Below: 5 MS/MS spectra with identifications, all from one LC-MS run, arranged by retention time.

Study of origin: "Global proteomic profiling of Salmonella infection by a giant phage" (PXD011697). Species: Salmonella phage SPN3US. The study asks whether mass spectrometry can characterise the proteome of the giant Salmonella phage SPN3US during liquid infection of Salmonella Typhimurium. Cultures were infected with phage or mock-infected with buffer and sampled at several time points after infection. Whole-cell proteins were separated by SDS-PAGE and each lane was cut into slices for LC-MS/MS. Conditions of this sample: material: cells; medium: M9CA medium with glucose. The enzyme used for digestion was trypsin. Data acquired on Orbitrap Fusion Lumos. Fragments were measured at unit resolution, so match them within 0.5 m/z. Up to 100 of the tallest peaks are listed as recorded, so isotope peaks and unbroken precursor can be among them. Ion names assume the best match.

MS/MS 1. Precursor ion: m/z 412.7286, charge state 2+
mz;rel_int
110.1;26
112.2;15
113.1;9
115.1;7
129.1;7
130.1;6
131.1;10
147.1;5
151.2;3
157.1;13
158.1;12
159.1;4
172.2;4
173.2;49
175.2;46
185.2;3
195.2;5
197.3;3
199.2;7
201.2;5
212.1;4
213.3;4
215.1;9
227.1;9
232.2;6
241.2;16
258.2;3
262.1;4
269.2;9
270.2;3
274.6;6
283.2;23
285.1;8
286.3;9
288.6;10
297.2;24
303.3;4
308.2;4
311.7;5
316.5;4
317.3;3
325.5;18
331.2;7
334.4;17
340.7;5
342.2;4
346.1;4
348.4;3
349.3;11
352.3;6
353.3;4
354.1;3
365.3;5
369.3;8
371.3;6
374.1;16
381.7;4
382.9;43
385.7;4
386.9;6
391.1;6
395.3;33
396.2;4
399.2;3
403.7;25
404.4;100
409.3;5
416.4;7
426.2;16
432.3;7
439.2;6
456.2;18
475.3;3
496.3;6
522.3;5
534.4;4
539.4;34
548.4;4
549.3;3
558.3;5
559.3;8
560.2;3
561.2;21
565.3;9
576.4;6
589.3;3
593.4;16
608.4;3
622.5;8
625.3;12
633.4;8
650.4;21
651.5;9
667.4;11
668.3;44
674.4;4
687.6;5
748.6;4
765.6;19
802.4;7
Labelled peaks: y1 = 175.2, y2 = 232.2, y3 = 369.3, y4 = 426.2, y5 = 539.4, y6 = 668.3, b2 = 286.3, b3 = 399.2, b4 = 456.2, b5 = 593.4, b5++ = 297.2, b6 = 650.4, y1-H2O = 157.1, y2-NH3 = 215.1, y5-NH3 = 522.3, b2-NH3 = 269.2, b5-NH3 = 576.4, b6-NH3 = 633.4, a1 = 129.1, a2 = 258.2, a3 = 371.3, parent-H2O++ = 403.7, immonium H = 110.1, b6 M+1 = 651.5
Assignment: REIGHGR
ID confidence: near certain, 99%
Modified residues: none

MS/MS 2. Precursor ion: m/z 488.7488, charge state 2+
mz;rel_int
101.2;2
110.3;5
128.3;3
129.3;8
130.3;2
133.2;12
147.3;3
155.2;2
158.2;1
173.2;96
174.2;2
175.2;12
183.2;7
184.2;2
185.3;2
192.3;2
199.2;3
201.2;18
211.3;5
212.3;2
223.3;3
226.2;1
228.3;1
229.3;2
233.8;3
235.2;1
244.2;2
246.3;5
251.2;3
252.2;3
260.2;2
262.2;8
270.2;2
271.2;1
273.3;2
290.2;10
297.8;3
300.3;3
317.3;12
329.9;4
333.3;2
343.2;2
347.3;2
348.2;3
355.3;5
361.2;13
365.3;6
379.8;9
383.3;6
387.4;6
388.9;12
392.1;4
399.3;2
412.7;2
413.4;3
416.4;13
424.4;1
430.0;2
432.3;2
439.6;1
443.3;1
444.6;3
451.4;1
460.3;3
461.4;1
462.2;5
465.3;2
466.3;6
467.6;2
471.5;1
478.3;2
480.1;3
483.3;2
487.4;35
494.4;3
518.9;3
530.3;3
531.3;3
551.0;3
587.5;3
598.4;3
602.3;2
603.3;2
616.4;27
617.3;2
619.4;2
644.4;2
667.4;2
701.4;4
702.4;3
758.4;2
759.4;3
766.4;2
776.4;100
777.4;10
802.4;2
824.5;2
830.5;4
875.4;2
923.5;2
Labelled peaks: y1 = 175.2, y2 = 246.3, y3 = 317.3, y4 = 416.4, y6 = 616.4, y7 = 776.4, y7++ = 388.9, b2 = 201.2, b3 = 361.2, y6-H2O = 598.4, y7-NH3 = 759.4, y7-H2O++ = 379.8, b2-H2O = 183.2, a2 = 173.2, a3 = 333.3, y6 M+1 = 617.3, y7 M+1 = 777.4
Assignment: TVC[+57.0215]EAVAAR
ID confidence: near certain, 99%
Modified residues: carbamidomethylation on C3

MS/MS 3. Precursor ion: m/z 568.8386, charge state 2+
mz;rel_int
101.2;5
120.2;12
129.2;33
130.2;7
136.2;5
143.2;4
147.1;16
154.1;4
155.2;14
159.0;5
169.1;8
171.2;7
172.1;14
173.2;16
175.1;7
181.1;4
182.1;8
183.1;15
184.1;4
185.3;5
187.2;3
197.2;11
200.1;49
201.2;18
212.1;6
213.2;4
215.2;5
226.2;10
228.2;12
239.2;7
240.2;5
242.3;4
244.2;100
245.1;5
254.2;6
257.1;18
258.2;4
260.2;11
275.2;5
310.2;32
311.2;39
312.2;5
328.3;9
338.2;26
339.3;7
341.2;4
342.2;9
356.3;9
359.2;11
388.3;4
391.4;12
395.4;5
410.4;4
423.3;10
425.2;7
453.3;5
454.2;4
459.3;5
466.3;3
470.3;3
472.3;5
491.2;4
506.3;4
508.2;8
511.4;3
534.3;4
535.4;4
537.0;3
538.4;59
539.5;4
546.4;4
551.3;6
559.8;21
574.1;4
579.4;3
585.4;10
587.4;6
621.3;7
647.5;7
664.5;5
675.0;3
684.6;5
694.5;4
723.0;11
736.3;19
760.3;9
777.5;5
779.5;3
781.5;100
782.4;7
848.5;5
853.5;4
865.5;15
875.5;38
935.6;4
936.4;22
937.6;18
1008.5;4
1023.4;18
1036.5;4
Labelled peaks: y1 = 147.1, y2 = 244.2, y3 = 359.2, y4 = 472.3, y5 = 585.4, y7 = 781.5, y7++ = 391.4, y9 = 937.6, y10 = 1008.5, b2 = 200.1, b3 = 257.1, b4 = 356.3, b5 = 453.3, y1-H2O = 129.2, y2-H2O = 226.2, y3-H2O = 341.2, b2-H2O = 182.1, b2-NH3 = 183.1, b3-H2O = 239.2, b4-H2O = 338.2, b6-H2O = 534.3, b6-NH3 = 535.4, b9-H2O = 875.5, a2 = 172.1, a4 = 328.3, parent-H2O++ = 559.8, y7 M+1 = 782.4
Assignment: QAGVPVLIDPK
ID confidence: near certain, 99%
Modified residues: none

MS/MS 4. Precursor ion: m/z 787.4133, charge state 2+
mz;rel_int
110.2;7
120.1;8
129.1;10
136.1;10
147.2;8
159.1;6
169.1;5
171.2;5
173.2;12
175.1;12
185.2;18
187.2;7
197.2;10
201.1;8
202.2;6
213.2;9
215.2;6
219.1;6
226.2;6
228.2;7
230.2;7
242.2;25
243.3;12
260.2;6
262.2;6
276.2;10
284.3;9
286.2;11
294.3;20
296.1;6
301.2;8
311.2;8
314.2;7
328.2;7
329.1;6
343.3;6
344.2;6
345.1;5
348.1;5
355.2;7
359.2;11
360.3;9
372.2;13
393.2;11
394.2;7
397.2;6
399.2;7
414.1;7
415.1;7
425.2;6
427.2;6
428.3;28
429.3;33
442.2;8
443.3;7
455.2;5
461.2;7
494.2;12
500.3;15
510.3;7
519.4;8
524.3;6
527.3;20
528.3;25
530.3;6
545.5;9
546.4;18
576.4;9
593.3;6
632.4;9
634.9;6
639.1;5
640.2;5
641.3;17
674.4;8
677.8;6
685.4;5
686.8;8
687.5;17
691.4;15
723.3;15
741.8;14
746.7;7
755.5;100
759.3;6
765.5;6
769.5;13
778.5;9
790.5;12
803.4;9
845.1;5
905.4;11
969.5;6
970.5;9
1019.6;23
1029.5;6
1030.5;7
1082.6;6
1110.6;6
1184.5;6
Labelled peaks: y1 = 175.1, y2 = 262.2, y5 = 519.4, y6 = 632.4, y8 = 790.5, y9 = 905.4, y10 = 1019.6, b2 = 213.2, b3 = 328.2, b4 = 442.2, y3-NH3 = 344.2, y7-H2O = 685.4, b4-NH3 = 425.2, a2 = 185.2, a5 = 527.3, a6 = 641.3, parent-H2O++ = 778.5
Assignment: IVDNINDSALASVSR
ID confidence: very likely, 90%
Modified residues: none

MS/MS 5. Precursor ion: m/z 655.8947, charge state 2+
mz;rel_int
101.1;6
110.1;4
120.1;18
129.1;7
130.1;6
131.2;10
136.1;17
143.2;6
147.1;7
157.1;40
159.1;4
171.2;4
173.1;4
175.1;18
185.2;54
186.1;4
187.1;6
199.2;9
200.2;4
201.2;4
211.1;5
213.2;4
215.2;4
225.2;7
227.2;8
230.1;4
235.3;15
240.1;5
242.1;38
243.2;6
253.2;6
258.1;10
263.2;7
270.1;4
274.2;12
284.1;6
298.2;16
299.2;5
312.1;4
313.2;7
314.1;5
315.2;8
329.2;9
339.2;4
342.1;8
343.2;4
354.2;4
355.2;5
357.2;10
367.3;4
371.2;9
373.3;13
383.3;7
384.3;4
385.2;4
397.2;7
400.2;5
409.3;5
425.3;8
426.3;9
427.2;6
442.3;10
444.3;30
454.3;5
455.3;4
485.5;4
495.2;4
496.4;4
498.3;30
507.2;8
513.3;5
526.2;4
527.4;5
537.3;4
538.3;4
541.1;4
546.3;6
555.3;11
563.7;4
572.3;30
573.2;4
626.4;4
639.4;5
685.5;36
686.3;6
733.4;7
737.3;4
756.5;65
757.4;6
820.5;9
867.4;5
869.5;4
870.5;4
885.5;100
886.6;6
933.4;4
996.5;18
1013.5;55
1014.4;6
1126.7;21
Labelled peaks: y1 = 175.1, y2 = 274.2, y3 = 373.3, y4 = 444.3, y5 = 572.3, y6 = 685.5, y7 = 756.5, y8 = 885.5, y9 = 1013.5, y10 = 1126.7, b2 = 185.2, b3 = 298.2, b4 = 426.3, b5 = 555.3, b6 = 626.4, y9-NH3 = 996.5, y9-H2O++ = 498.3, b4-NH3 = 409.3, b5-H2O = 537.3, b5-NH3 = 538.3, a2 = 157.1, y5 M+1 = 573.2, y6 M+1 = 686.3, y7 M+1 = 757.4, y8 M+1 = 886.6, y9 M+1 = 1014.4
Assignment: ALLQEALQAVVR
ID confidence: near certain, 99%
Modified residues: none